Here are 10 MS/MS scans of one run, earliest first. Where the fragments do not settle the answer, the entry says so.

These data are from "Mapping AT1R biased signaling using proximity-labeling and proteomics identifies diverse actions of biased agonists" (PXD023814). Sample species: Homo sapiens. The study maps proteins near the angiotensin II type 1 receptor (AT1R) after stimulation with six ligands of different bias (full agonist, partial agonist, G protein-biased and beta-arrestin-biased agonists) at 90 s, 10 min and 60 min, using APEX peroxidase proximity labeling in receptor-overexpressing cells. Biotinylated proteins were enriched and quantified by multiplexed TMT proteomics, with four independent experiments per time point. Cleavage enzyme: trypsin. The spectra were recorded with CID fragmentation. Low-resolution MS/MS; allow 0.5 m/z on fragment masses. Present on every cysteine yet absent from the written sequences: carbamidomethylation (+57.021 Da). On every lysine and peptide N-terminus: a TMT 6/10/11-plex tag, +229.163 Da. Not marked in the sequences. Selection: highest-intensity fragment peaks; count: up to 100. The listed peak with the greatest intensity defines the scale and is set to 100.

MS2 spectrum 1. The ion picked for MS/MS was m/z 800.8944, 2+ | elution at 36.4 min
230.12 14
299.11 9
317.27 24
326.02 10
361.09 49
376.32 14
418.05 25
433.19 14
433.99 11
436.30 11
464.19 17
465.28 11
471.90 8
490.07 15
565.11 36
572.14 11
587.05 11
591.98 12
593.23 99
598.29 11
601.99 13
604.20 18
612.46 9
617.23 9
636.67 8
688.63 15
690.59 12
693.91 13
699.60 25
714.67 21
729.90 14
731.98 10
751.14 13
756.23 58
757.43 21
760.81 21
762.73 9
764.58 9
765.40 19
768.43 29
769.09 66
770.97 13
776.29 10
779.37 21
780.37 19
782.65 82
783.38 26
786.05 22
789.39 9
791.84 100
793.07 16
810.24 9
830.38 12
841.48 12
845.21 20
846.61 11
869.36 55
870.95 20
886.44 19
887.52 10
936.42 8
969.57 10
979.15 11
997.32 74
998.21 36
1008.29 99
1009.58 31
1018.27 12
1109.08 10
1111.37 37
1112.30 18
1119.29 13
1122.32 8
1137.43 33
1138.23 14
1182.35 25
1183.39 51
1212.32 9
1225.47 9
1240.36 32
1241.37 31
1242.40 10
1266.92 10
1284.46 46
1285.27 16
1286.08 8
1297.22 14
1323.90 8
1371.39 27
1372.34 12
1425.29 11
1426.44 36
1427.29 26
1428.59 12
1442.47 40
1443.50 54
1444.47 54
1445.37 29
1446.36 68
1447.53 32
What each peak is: 361.09 (y3), 490.07 (y4), 604.20 (y5), 845.21 (y7), 1008.29 (y8), 1137.43 (y9), 1284.46 (y10), 464.19 (b2), 593.23 (b3), 756.23 (b4), 869.36 (b5), 997.32 (b6), 1111.37 (b7), 1240.36 (b8), 1426.44 (b10), 565.11 (a3), 791.84 (prec-H2O++), 757.43 (b4 M+1), 998.21 (b6 M+1), 1112.30 (b7 M+1), 1241.37 (b8 M+1), 1285.27 (y10 M+1), 1427.29 (b10 M+1)
ID: SFEYLQNEGER
Estimated confidence: 99%

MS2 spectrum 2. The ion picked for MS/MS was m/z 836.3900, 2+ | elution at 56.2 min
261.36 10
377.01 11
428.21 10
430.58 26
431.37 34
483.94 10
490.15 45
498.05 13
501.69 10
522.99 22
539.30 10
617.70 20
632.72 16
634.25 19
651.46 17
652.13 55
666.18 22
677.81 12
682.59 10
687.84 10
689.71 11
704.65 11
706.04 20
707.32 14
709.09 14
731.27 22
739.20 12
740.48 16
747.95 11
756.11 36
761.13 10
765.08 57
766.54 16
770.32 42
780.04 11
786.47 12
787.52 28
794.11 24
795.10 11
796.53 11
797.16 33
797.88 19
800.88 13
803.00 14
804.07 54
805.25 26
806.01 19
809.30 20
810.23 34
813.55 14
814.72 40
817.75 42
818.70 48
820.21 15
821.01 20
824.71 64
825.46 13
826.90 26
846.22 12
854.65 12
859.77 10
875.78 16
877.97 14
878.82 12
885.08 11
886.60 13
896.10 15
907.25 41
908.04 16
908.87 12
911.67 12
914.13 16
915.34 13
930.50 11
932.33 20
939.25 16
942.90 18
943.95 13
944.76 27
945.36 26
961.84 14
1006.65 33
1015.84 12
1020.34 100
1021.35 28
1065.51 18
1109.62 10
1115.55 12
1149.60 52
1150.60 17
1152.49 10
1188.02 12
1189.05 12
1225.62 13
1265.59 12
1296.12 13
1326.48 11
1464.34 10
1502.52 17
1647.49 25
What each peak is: 522.99 (y4), 652.13 (y5), 765.08 (y6), 1006.65 (y8), 666.18 (b4), 794.11 (b5), 907.25 (b6), 1020.34 (b7), 1149.60 (b8), 795.10 (b5 M+1), 1021.35 (b7 M+1), 1150.60 (b8 M+1)
ID: SDYAQLLEDM[Oxidation]QN
Estimated confidence: 99%

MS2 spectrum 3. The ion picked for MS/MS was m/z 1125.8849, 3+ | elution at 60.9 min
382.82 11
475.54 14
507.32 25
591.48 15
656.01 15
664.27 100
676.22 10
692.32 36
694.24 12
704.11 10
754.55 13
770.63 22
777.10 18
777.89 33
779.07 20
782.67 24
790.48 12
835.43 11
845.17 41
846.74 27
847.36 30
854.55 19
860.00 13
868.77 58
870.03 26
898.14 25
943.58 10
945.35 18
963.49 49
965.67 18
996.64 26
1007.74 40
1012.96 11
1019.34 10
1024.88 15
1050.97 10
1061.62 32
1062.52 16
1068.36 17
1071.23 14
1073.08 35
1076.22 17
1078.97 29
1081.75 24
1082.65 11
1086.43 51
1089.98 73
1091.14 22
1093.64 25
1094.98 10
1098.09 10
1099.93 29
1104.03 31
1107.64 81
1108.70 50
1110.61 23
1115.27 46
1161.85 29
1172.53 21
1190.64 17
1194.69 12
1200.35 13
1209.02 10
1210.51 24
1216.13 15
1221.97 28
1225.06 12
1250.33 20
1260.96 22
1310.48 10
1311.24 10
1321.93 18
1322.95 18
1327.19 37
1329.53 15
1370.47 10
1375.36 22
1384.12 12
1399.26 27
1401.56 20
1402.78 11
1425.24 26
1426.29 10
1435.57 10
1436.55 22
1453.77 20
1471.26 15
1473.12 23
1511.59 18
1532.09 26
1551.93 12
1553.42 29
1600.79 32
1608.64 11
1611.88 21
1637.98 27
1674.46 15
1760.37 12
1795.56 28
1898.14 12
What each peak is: 845.17 (y7), 777.89 (y13++), 1795.56 (y15), 898.14 (y15++), 1024.88 (y18++), 1435.57 (y26++), 692.32 (b4), 1327.19 (b10), 664.27 (b10++), 854.55 (b14++), 1076.22 (b18++), 1551.93 (b26++), 1600.79 (b27++), 1310.48 (b10-NH3)
ID: FEGEPATHTQPGVQLQSN[Deamidated]TYDLQESNVR
Estimated confidence: 55%
Alternative assignments: FEGEPATHTQPGVQLQSNTYDLQESNVR via the M+1 peak - 15%; FEGEPATHTQPGVQLQ[Deamidated]SNTYDLQESNVR - 15%; FEGEPATHTQPGVQ[Deamidated]LQSNTYDLQESNVR - 10%

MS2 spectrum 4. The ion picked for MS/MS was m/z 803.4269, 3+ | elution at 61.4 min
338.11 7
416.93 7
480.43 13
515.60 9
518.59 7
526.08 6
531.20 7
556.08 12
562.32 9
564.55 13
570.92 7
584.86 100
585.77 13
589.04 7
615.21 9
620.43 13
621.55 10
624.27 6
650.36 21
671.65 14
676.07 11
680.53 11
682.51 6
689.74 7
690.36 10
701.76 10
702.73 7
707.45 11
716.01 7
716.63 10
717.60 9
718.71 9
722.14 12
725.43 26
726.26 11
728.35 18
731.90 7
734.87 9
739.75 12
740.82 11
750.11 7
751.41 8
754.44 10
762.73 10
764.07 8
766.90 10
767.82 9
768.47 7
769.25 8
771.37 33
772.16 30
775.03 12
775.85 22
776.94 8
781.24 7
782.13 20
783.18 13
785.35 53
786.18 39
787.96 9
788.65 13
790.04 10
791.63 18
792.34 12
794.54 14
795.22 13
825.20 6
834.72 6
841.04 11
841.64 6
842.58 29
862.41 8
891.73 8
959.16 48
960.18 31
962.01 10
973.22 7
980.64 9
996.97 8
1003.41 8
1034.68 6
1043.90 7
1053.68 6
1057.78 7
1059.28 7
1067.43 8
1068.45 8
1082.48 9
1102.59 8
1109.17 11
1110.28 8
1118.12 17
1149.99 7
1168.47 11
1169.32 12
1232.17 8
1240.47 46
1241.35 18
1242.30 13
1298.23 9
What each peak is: 862.41 (y7), 959.16 (y8), 515.60 (y9++), 1240.47 (y11), 841.04 (y16++), 615.21 (b5), 728.35 (b6), 785.35 (b7), 1067.43 (b10), 1168.47 (b11), 584.86 (b11++), 689.74 (b13++), 725.43 (b14++), 1082.48 (b20++), 624.27 (b12-H2O++), 960.18 (y8 M+1), 1241.35 (y11 M+1)
ID: AASGVLGGPQTPLAPEEETQAR
Estimated confidence: 90%

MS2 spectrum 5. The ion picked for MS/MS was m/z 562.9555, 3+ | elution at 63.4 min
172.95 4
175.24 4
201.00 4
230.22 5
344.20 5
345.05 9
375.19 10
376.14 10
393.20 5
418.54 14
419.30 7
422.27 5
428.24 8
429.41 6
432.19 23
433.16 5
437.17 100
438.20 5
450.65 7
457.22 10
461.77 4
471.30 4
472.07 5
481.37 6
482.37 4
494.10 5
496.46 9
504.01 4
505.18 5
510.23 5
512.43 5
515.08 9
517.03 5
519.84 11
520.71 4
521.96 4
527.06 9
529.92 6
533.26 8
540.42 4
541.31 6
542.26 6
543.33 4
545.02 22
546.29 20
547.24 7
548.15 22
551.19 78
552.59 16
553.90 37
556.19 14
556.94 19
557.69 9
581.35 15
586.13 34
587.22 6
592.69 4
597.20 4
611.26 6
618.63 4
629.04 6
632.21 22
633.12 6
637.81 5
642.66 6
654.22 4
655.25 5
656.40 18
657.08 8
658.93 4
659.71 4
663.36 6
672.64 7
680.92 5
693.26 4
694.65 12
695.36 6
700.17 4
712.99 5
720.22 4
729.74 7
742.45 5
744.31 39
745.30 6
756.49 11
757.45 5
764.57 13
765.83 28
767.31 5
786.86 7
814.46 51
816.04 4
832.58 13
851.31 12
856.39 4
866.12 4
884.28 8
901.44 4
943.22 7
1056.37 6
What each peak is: 375.19 (y3), 345.05 (y5++), 437.17 (y7++), 551.19 (y9++), 344.20 (b1), 457.22 (b2), 586.13 (b3), 814.46 (b5), 901.44 (b6), 581.35 (b8++), 556.94 (prec-H2O+++), 587.22 (b3 M+1)
ID: NIEIDSPYEISR with a sodium ion in place of a proton (+21.982 Da); the site is not settled
Estimated confidence: 90%

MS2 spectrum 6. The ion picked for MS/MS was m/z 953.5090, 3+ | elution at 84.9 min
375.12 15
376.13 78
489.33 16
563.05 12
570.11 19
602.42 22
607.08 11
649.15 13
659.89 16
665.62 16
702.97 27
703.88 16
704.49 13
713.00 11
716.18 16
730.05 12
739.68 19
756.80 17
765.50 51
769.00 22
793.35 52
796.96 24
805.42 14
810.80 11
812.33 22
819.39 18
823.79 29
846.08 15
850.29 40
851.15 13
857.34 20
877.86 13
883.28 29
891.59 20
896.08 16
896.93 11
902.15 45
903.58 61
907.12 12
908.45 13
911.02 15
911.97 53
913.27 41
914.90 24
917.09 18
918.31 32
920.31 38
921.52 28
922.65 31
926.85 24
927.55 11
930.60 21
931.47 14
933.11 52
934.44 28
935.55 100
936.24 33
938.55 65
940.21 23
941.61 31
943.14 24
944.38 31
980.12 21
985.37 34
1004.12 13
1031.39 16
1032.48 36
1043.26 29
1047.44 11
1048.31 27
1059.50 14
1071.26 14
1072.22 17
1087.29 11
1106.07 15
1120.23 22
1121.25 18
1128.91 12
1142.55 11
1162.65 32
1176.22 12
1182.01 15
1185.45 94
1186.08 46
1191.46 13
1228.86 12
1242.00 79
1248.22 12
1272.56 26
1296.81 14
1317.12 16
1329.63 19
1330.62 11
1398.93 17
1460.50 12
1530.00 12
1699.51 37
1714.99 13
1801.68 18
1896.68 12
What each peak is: 376.13 (y1), 489.33 (y2), 602.42 (y3), 902.15 (y6), 1031.39 (y7), 1272.56 (y9), 1329.63 (y10), 570.11 (b4), 985.37 (b8), 765.50 (b13++), 1699.51 (b15), 850.29 (b15++), 1128.91 (b20++), 1185.45 (b21++), 1242.00 (b22++), 730.05 (y11++ or y4), 1330.62 (y10 M+1)
ID: VAGIQEGTSAEQEGLQEGDQILK
Estimated confidence: 90%

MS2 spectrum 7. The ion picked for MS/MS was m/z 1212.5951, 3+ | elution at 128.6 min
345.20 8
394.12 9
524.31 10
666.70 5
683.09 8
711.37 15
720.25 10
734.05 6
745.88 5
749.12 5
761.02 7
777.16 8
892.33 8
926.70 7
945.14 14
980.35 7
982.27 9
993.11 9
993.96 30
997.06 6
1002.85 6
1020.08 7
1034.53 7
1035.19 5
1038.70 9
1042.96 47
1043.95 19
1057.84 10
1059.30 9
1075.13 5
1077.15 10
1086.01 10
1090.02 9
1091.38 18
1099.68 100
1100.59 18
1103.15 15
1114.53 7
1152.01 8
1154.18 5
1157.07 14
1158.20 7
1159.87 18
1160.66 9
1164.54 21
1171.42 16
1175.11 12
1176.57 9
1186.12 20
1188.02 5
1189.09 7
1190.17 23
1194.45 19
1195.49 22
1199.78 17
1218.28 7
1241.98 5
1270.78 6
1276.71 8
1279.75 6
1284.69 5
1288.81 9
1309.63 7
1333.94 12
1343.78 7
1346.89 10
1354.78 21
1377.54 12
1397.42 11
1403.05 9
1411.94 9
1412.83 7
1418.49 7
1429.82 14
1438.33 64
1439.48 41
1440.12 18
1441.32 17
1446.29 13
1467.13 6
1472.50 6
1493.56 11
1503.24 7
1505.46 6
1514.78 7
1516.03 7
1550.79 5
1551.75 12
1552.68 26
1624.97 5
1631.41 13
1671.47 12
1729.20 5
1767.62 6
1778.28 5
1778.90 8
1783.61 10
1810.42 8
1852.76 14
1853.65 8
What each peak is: 1059.30 (y9), 1284.69 (y12), 1438.33 (y14), 1551.75 (y15), 1090.02 (y21++), 1276.71 (y25++), 1472.50 (y28++), 345.20 (b1), 993.96 (b16++), 1042.96 (b17++), 1099.68 (b18++), 1176.57 (b20++), 1346.89 (b24++), 1552.68 (b28++), 1852.76 (y18 or b15-H2O), 1439.48 (y14 M+1)
ID: DNPHFEN[Deamidated]GETSIVISDVLPGGPADGLLQENDR
Estimated confidence: 75%
Alternative assignments: DN[Deamidated]PHFENGETSIVISDVLPGGPADGLLQENDR - 10%
The doubt is over which residue is modified.

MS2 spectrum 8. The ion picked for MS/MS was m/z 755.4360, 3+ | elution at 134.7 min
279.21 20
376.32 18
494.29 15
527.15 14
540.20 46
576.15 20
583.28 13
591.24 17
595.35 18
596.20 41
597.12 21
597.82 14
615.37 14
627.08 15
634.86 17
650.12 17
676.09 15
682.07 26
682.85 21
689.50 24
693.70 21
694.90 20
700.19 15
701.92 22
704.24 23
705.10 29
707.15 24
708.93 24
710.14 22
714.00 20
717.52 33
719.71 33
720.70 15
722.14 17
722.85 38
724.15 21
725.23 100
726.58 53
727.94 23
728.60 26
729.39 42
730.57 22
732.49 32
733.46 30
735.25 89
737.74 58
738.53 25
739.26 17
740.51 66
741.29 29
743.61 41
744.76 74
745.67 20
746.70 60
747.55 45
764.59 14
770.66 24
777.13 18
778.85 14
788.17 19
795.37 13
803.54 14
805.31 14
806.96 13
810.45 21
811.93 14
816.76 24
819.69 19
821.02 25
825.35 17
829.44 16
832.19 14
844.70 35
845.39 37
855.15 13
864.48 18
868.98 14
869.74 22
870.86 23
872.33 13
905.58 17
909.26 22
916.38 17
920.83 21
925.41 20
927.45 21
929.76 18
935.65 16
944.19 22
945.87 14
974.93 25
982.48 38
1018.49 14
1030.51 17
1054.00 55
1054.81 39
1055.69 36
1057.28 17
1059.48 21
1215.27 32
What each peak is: 376.32 (y1), 810.45 (y5), 540.20 (y8++), 722.14 (y11++), 770.66 (y12++), 869.74 (y14++), 982.48 (y16++), 727.94 (b12++), 845.39 (b14++)
ID: ALIVVPYAEGVIPDEAK, carrying a sodium ion in place of a proton (+21.982 Da) at an undetermined site
Estimated confidence: 30%

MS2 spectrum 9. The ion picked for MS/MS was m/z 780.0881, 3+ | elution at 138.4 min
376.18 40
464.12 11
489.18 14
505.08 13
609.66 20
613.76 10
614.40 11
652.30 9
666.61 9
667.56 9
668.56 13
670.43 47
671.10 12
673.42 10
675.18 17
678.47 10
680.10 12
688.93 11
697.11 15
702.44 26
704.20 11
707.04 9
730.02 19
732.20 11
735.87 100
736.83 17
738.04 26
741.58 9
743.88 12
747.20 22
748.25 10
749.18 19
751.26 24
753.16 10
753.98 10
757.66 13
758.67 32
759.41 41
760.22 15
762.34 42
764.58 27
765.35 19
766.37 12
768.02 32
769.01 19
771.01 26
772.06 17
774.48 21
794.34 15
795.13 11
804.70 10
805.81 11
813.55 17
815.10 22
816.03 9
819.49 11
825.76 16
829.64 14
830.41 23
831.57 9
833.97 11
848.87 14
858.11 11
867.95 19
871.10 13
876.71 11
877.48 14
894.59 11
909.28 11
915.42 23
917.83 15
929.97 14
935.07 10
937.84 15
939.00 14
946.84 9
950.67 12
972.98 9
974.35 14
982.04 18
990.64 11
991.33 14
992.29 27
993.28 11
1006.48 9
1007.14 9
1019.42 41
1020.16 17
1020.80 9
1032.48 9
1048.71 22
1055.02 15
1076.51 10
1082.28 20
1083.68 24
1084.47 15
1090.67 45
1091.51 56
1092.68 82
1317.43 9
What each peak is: no ion series assigned
ID: none found

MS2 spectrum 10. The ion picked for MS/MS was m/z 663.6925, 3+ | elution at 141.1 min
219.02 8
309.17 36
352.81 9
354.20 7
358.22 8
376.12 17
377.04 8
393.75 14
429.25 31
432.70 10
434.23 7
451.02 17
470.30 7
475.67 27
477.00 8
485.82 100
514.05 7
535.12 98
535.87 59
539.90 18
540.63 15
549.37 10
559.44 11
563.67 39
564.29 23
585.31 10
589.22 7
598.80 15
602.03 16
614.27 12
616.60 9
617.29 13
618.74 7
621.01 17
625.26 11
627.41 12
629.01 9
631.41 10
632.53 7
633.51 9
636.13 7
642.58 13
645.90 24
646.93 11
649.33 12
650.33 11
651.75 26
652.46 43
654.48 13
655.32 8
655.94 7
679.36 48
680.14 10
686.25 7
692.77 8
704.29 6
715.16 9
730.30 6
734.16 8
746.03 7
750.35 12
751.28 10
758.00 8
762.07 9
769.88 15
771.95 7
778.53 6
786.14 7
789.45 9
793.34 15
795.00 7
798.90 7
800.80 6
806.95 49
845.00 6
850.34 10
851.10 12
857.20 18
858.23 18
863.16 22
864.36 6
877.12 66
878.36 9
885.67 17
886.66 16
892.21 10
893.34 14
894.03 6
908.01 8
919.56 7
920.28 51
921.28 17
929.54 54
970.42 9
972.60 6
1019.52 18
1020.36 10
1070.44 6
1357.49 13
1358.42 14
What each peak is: 219.02 (y2), 734.16 (y7), 863.16 (y8), 920.28 (y9), 1019.52 (y10), 715.16 (b5), 786.14 (b6), 857.20 (b7), 429.25 (b7++), 970.42 (b8), 485.82 (b8++), 535.12 (b9++), 563.67 (b10++), 750.35 (b13++), 806.95 (b14++), 850.34 (b15++), 885.67 (b16++), 929.54 (b17++), 877.12 (b16-H2O++), 864.36 (y8 M+1), 921.28 (y9 M+1), 1020.36 (y10 M+1)
ID: TAAELAAIVGEDELSASL
Estimated confidence: 90%